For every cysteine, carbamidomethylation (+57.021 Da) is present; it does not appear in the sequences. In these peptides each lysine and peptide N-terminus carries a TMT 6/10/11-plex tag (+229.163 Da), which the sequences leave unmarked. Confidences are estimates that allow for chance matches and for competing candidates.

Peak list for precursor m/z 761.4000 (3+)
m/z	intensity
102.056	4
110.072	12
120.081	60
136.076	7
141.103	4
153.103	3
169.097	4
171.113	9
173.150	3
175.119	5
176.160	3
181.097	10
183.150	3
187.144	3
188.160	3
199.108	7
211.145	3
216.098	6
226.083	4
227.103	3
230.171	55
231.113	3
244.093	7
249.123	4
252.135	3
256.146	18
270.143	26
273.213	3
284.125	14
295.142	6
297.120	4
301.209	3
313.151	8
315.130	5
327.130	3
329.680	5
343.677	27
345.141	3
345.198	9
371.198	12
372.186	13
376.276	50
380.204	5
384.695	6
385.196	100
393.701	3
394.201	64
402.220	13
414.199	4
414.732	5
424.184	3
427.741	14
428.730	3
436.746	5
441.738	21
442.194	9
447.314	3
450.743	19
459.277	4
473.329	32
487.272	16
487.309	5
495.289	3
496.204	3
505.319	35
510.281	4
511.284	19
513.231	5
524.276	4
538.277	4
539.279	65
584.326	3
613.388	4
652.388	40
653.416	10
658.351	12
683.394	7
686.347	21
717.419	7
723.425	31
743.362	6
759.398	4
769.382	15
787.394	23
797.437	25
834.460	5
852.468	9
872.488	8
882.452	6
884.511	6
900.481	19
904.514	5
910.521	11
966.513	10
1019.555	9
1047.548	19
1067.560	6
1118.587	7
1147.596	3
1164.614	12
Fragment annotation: 376.276 y1 +K, 505.319 y2 +E, 652.388 y3 +F, 723.425 y4 +A, 852.468 y5 +E, 966.513 y6 +N, 1067.560 y7 +T, 1164.614 y8 +P, 345.198 b1 +D, 402.220 b2 +G, 539.279 b3 +H, 270.143 b3++, 686.347 b4 +F, 343.677 b4++, 787.394 b5 +T, 394.201 b5++, 900.481 b6 +L, 450.743 b6++, 1047.548 b7 +F, 524.276 b7++, 1118.587 b8 +A, 487.309 y2-H2O, 834.460 y5-H2O, 1147.596 y8-NH3, 769.382 b5-H2O, 385.196 b5-H2O++, 441.738 b6-H2O++, 511.284 a3, 658.351 a4, 759.398 a5, 872.488 a6, 1019.555 a7, 141.103 internal AP-CO, 169.097 internal AP, 171.113 internal PT-CO, 181.097 internal PT-H2O, 199.108 internal PT, 216.098 internal TN, 226.083 internal NE-H2O, 231.113 internal FT-H2O, 244.093 internal NE, 249.123 internal FT, 295.142 internal PTN-H2O, 297.120 internal NEA-H2O, 313.151 internal PTN, 315.130 internal NEA, 327.130 internal TNE-H2O, 345.141 internal TNE, 442.194 internal PTNE, 513.231 internal PTNEA, 102.056 imm. E, 110.072 imm. H, 120.081 imm. F, 230.171 tag ion
Possible identities:
- DGHFTLFAPTNEAFEK (firm)
PTMs: only the fixed ones; Formula: C100[13C]8H158N22[15N]2O30; Precursor mass error: -0.1 ppm; Share of listed intensity explained: 75%; Bonds covered: 15 of 15; Taxon: Mus musculus; Order not shown by the fragments: none
Another precursor seems to contribute: AGEPVNIPADVTGLPM[+15.9949]PK [z=3] - 473.329 y2, 487.272 b3, 584.326 b4, 683.394 b5, 717.419 y4, 797.437 b6, 910.521 b7

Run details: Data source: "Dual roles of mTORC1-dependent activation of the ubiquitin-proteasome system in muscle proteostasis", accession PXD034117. Taxon: Mus musculus. Recorded for this sample: material: skeletal muscle. The protease used was trypsin. Analysis was carried out on Q Exactive HF.